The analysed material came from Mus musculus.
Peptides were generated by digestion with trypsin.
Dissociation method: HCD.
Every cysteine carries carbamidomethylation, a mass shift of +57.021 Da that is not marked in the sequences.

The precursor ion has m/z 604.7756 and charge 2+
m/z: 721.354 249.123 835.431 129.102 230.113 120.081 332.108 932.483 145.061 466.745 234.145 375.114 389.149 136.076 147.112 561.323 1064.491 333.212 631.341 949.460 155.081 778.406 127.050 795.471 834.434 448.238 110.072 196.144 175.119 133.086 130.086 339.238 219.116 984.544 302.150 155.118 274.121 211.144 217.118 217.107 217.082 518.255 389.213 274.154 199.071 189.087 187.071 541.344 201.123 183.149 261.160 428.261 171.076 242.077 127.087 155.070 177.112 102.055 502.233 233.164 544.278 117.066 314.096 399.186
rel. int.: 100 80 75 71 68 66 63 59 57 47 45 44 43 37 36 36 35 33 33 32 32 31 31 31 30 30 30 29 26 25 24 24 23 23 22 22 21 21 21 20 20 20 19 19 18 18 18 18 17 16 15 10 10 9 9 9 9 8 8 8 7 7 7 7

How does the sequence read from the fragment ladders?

The precursor m/z of 604.7756 at charge 2+ translates to a neutral mass of 1207.537 Da.

The y series is read from the C-terminus and starts from water plus a proton (19.018):
y1 147.112: +128.094 = K
y2 234.145: +87.033 = S
y3 333.212: +99.067 = V
y4 448.238: +115.026 = D
y5 561.323: +113.085 = L/I
y6 721.354: +160.031 = C(+57.02)
y7 834.434: +113.080 = L/I
y8 949.460: +115.026 = D
y9 1064.491: +115.031 = D
Last y -> MH+ (whole peptide): 144.05 = tentatively G + S, order unknown

b ladder as read from the N-terminus, with a proton (1.007) as the base:
b? 145.061: +144.054 = tentatively G + S, order unknown
b? 375.114: +230.053 = maybe D + D

Combined: [144.054]DDLCLDVSK. These steps give only the mass of each gap. L = Leu or Ile.

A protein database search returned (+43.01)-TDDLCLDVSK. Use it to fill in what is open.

144.054 = (+43.01)-T (calculated 144.053)
Peptide mass: 1207.539 Da (calculated).

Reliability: 90%
Fragment assignments:
ion	m/z
y1	147.112
y2	234.145
y3	333.212
y4	448.238
y5	561.323
y6	721.354
y7	834.434
y8	949.460
y9	1064.491
b1	145.061
b3	375.114
y1-H2O	129.102
y1-NH3	130.086
y2-NH3	217.118
b2-H2O	242.077
a1	117.066
DLC internal	389.149
DLCL internal	502.233